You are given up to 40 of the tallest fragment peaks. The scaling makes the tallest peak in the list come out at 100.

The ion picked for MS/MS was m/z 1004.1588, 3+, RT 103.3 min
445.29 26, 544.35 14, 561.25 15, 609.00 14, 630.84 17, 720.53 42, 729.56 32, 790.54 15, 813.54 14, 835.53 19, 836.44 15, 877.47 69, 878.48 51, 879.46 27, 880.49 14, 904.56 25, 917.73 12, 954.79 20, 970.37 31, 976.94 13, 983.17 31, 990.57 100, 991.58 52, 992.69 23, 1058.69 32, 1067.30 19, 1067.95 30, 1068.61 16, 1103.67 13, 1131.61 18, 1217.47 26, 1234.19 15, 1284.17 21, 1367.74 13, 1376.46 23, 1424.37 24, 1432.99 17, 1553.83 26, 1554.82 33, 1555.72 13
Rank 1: IQHSITAQDHQPTPDSC[Trioxidation]IISM[Oxidation]VVGQLK
Confidence in the match: highly likely, 85%
Mods: trioxidation on C17 and oxidation on M21
Formula: C126H208N36O45S2
Bonds covered: 11 of 26
Organism: Homo sapiens
Observed mass: 3009.455 Da
Stretches of unproven order: I1-H10, Q11-T13, S16-C17, M21-V22, G24-L26
Peak labels: 990.57 -> y9, 877.47 -> y8, 991.58 -> y9 M+1, 1554.82 -> b14, 729.56 -> b13^2, 1058.69 -> b19-H2O^2, 1067.95 -> b19^2, 1553.83 -> y14, 445.29 -> y4, 1376.46 -> b25^2 or y25-H2O^2, 835.53 -> b15^2, 1131.61 -> b10, 1432.99 -> b26^2, 1234.19 -> b22^2, 561.25 -> b5-H2O, 790.54 -> y7, 544.35 -> y5, 1103.67 -> y10, 1555.72 -> b14 M+1, 917.73 -> b25^3 or y25-H2O^3

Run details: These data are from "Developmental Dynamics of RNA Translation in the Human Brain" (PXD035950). organism=Homo sapiens. Experimental condition: material: neurons. Proteins were subjected to digestion with trypsin. The peptide ions were fragmented by CID; the mass spectrometer was LTQ Orbitrap Velos. Fragment masses are of low resolution, good to about 0.5 m/z.